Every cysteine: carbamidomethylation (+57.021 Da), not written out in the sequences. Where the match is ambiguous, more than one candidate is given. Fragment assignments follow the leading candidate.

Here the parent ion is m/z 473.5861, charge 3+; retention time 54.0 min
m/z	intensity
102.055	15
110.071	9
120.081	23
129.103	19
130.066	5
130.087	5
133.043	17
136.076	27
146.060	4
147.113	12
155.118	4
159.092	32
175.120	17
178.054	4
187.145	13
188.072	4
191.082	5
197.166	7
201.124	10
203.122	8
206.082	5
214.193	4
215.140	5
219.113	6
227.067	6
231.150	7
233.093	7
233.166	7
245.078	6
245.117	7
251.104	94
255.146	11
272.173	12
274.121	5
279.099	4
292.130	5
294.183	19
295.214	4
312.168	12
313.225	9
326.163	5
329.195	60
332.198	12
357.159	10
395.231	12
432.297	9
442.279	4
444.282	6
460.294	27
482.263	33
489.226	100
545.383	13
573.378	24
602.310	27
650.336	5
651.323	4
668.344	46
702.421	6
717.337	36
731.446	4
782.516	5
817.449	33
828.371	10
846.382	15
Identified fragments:
- 175.120: y1
- 272.173: y2
- 329.195: y3
- 489.226: y4
- 245.117: y4^2
- 602.310: y5
- 717.337: y6
- 846.382: y7
- 313.225: b3
- 460.294: b4
- 573.378: b5
- 702.421: b6
- 817.449: b7
- 255.146: y2-17
- 312.168: y3-17
- 828.371: y7-18
- 295.214: b3-18
- 442.279: b4-18
- 214.193: a2
- 432.297: a4
- 545.383: a5
- 219.113: int AF
- 227.067: int ED-18
- 245.078: int ED
- 274.121: int LC
- 332.198: int LAF
- 102.055: Imm-E
- 120.081: Imm-F
- 133.043: Imm-C(cam)
Proposed sequence: KLAFIEDLCGPR
Match confidence: almost certain, 99%
Modified residues: only the fixed ones
Elemental formula: C63H103N17O18S
Error: -1.6 ppm
Intensity explained: 54%
Backbone bonds with an ion: 9 of 11
Protein match: Extracellular matrix protein 1 (ECM1, A0A6J2FGA4)
Position in protein: 468-479
Organism: Zalophus californianus
Observed mass: 1417.736 Da
Order taken from the database: K1-A3

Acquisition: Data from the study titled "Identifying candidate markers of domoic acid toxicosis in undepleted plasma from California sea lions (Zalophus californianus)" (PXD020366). Organism(s): Zalophus californianus. The sample: material: plasma, undepleted. Peptides were generated by digestion with trypsin. Instrument: Orbitrap Fusion Lumos.